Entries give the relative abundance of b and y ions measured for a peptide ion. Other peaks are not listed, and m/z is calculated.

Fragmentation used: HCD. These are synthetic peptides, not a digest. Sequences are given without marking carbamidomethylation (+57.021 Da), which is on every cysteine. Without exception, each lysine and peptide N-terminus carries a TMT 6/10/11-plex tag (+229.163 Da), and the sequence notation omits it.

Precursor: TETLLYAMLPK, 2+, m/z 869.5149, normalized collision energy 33
331.218 | 7 "b1+"
376.276 | 7 "y1+"
460.260 | 13 "b2+"
473.328 | 100 "y2+"
476.280 | 1 "y6++"
561.308 | 13 "b3+"
586.413 | 14 "y3+"
674.392 | 20 "b4+"
717.453 | 10 "y4+"
787.476 | 26 "b5+"
788.490 | 17 "y5+"
950.540 | 13 "b6+"
951.553 | 16 "y6+"
1021.577 | 16 "b7+"
1064.638 | 5 "y7+"
1152.617 | 13 "b8+"
1177.722 | 2 "y8+"
1265.701 | 10 "b9+"
1278.769 | 2 "y9+"
1407.812 | 1 "y10+"

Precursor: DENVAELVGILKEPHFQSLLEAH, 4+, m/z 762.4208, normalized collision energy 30
156.077 | 80 "y1+"
227.114 | 32 "y2+"
235.124 | 8 "y4++"
345.197 | 3 "b1+"
356.156 | 8 "y3+"
469.241 | 5 "y4+"
541.275 | 7 "y9++"
555.637 | 2 "y12+++"
582.325 | 3 "y5+"
588.283 | 18 "b3+"
589.801 | 75 "y10++"
593.331 | 3 "y13+++"
631.026 | 5 "y14+++"
650.033 | 7 "y15+++"
669.357 | 8 "y6+"
683.056 | 13 "y16+++"
687.351 | 29 "b4+"
701.733 | 17 "b15+++"
720.751 | 13 "y17+++"
750.756 | 13 "b16+++"
763.765 | 5 "y18+++"
787.444 | 6 "y19+++"
793.442 | 16 "b17+++"
822.453 | 12 "b18+++"
832.952 | 20 "y12++"
860.148 | 12 "b19+++"
870.519 | 10 "b12++"
887.431 | 73 "b6+"
889.494 | 22 "y13++"
897.842 | 13 "b20+++"
935.040 | 100 "b13++"
940.856 | 55 "b21+++"
944.484 | 10 "y8+"
946.036 | 15 "y14++"
964.535 | 51 "b22+++"
974.546 | 82 "y15++"
1000.515 | 30 "b7+"
1024.081 | 29 "y16++"
1052.096 | 2 "b15++"
1080.623 | 8 "y17++"
1145.144 | 7 "y18++"
1156.605 | 9 "b9+"
1178.595 | 8 "y10+"
1180.662 | 3 "y19++"

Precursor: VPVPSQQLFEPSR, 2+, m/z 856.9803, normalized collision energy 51
175.119 | 60 "y1+"
262.151 | 6 "y2+"
329.239 | 100 "b1+"
359.204 | 53 "y3+"
426.291 | 18 "b2+"
488.246 | 4 "y4+"
525.360 | 32 "b3+"
635.315 | 6 "y5+"
709.445 | 3 "b5+"
748.399 | 4 "y6+"
837.503 | 2 "b6+"
876.457 | 1 "y7+"
1091.548 | 2 "y9+"
1188.601 | 2 "y10+"

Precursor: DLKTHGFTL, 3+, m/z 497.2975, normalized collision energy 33
132.102 | 9 "y1+"
233.150 | 40 "y2+"
345.197 | 7 "b1+"
380.218 | 2 "y3+"
408.273 | 16 "b3++"
458.797 | 57 "b4++"
527.326 | 69 "b5++"
555.837 | 100 "b6++"
574.298 | 2 "y5+"
629.371 | 40 "b7++"
679.895 | 9 "b8++"

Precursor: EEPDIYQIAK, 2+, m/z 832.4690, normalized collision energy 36
359.213 | 56 "b1+"
376.276 | 54 "y1+"
447.313 | 67 "y2+"
488.255 | 100 "b2+"
560.397 | 34 "y3+"
585.308 | 5 "b3+"
588.845 | 2 "y8++"
688.456 | 29 "y4+"
700.335 | 94 "b4+"
813.419 | 38 "b5+"
851.519 | 33 "y5+"
964.603 | 33 "y6+"
976.482 | 25 "b6+"
1079.630 | 5 "y7+"
1104.541 | 36 "b7+"
1176.683 | 54 "y8+"
1217.625 | 20 "b8+"
1288.662 | 13 "b9+"
1305.725 | 13 "y9+"

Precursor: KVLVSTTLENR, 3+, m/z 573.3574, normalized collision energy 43
175.119 | 58 "y1+"
289.162 | 84 "y2+"
294.218 | 64 "b1++"
343.752 | 76 "b2++"
367.196 | 2 "y6++"
400.294 | 100 "b3++"
418.204 | 9 "y3+"
449.828 | 41 "b4++"
493.344 | 36 "b5++"
531.289 | 10 "y4+"
543.868 | 22 "b6++"
587.428 | 14 "b1+"
594.392 | 21 "b7++"
632.336 | 12 "y5+"
650.934 | 2 "b8++"
686.497 | 8 "b2+"
715.455 | 3 "b9++"
733.384 | 9 "y6+"
799.581 | 7 "b3+"
820.416 | 29 "y7+"
898.649 | 3 "b4+"
919.484 | 17 "y8+"
985.681 | 2 "b5+"
1032.568 | 12 "y9+"
1131.637 | 11 "y10+"
1187.776 | 1 "b7+"

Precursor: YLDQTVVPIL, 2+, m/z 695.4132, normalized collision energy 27
245.186 | 5 "y2+"
342.239 | 100 "y3+"
441.307 | 10 "y4+"
506.318 | 1 "b2+"
621.345 | 4 "b3+"
749.403 | 3 "b4+"
850.451 | 11 "b5+"
949.519 | 33 "b6+"
1048.588 | 94 "b7+"

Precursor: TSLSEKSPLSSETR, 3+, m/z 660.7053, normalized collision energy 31
175.119 | 12 "y1+"
276.167 | 66 "y2+"
331.218 | 5 "b1+"
418.250 | 3 "b2+"
492.241 | 1 "y4+"
531.334 | 3 "b3+"
552.837 | 12 "b6++"
579.273 | 3 "y5+"
596.353 | 22 "b7++"
617.354 | 16 "y9++"
618.366 | 4 "b4+"
644.879 | 1 "b8++"
681.875 | 2 "y10++"
701.421 | 16 "b9++"
725.391 | 5 "y11++"
744.937 | 10 "b10++"
747.409 | 7 "b5+"
781.933 | 4 "y12++"
788.453 | 8 "b11++"
789.410 | 11 "y7+"
825.449 | 12 "y13++"
852.975 | 100 "b12++"
903.498 | 19 "b13++"
1191.698 | 1 "b7+"

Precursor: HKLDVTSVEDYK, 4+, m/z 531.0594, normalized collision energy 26
270.173 | 16 "y2++"
327.687 | 6 "y3++"
376.276 | 100 "y1+"
413.920 | 10 "b7+++"
476.803 | 18 "b4++"
489.957 | 6 "b9+++"
526.337 | 16 "b5++"
528.300 | 24 "b10+++"
539.339 | 63 "y2+"
576.861 | 32 "b6++"
620.377 | 92 "b7++"
654.366 | 65 "y3+"
669.911 | 62 "b8++"
734.432 | 32 "b9++"
783.409 | 34 "y4+"
791.946 | 64 "b10++"

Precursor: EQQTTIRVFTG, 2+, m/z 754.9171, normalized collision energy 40
177.087 | 30 "y2+"
324.155 | 4 "y3+"
359.213 | 100 "b1+"
487.271 | 66 "b2+"
543.809 | 46 "b7++"
579.325 | 27 "y5+"
615.330 | 62 "b3+"
692.409 | 16 "y6+"
716.378 | 56 "b4+"
793.457 | 19 "y7+"
817.425 | 75 "b5+"
894.504 | 20 "y8+"
930.509 | 31 "b6+"
1022.563 | 15 "y9+"
1150.621 | 34 "y10+"